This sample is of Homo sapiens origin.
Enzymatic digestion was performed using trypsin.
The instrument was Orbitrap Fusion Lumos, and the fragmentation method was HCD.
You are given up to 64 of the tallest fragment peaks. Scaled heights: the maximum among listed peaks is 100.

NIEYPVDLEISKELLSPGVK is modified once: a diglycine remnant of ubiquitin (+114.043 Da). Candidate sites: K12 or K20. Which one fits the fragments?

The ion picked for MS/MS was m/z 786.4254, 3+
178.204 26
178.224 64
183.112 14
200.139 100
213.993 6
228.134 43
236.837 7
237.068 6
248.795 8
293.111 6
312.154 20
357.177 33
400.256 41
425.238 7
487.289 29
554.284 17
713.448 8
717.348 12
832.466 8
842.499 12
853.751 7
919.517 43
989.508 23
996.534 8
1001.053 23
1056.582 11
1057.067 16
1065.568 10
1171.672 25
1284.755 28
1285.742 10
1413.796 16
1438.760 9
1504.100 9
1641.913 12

y4+ at 400.256, y5+ at 487.289 and y8+ at 842.499 can be matched with the modification on K12, but not with it on K20. The site is K12: NIEYPVDLEISK(+114.04)ELLSPGVK.

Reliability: 0.99
Fragment ions: 200.139: a2+, 919.517: y16++, 228.134: b2+, 400.256: y4+, 357.177: b3+, 487.289: y5+, 1284.755: y11+, 1171.672: y10+, 1001.053: y17++, 312.154: int. PVD, 554.284: int. PVDLE, 1057.067: y18-NH3++, 1413.796: y12+, 1641.913: y14+, 842.499: y8+, 1065.568: y18++, 713.448: y7+, 425.238: int. PVDL, 293.111: int. EY